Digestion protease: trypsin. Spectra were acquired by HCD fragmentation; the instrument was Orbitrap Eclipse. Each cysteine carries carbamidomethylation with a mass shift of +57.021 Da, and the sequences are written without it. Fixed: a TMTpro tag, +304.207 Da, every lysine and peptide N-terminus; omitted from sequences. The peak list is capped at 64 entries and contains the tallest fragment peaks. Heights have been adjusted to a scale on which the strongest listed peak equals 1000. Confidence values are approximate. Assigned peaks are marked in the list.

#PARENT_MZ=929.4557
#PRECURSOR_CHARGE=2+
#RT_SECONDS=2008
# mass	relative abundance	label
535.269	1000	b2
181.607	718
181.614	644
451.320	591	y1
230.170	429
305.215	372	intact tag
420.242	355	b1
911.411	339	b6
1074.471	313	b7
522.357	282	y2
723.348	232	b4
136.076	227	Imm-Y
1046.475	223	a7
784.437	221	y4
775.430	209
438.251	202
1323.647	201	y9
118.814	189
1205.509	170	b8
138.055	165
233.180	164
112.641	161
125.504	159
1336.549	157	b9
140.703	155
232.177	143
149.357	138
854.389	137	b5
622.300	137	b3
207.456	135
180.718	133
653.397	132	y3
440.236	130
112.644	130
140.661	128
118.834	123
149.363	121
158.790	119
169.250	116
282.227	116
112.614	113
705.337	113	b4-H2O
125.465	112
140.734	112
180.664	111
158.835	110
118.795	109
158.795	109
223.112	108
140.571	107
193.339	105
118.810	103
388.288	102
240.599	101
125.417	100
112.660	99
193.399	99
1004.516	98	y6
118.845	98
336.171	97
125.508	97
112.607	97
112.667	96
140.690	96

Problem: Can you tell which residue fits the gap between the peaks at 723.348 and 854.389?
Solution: Measured gap 131.041 versus residue mass 131.040: a match to methionine (M).

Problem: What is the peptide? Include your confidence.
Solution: DN(deam)STMGYMMAK
Confidence: 99%
Other possibilities: none in contention

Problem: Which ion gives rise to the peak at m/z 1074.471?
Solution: Peak m/z 1074.471 -> b7: the first 7 residues (DNSTMGY), charge 1+.

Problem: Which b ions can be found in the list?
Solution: b1, b2, b3, b4, b5, b6, b7, b8 and b9.